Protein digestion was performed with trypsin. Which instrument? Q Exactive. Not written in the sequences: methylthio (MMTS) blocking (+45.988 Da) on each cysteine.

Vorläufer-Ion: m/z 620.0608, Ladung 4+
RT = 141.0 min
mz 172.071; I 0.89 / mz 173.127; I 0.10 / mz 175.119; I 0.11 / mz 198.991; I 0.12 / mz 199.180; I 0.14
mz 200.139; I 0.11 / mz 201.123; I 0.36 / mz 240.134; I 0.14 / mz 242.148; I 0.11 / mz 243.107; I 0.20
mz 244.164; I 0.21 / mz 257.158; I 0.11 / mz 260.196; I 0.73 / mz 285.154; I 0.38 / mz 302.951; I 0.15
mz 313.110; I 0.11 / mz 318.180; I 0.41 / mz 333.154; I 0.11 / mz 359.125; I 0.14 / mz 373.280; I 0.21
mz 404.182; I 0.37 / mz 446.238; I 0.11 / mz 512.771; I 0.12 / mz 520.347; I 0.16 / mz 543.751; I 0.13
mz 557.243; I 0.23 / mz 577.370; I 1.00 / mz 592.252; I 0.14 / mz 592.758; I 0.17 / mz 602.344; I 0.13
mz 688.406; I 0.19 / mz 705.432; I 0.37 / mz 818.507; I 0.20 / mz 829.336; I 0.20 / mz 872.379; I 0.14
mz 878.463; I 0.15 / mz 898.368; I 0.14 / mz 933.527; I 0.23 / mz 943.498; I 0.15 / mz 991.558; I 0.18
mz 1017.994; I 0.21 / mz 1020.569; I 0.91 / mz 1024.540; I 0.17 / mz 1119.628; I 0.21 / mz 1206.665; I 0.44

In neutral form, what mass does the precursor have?
Using (m/z − 1.00728) × 4, the mass is 2476.214 Da.

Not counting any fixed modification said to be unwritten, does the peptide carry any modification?
No modification to report.

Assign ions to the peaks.
577.370 (y(5)); 1020.569 (y(9)); 172.071 (int. GN); 260.196 (y(2)); 1206.665 (y(11)); 318.180 (int. GFI); 285.154 (int. GNL); 705.432 (y(6)); 933.527 (y(8)); 1119.628 (y(10)); 373.280 (y(3)); 1017.994 (y(18)++); 243.107 (int. AGN); 818.507 (y(7)); 688.406 (y(6)-NH3); 520.347 (y(4)); 943.498 (y(17)++); 333.154 (int. QGF); 242.148 (int. LQ); 313.110 (b(4)-NH3); 446.238 (int. LQGF)

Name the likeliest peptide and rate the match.
SAGNLCGIKEDHSVSDLQGFIIK
Estimated confidence: secure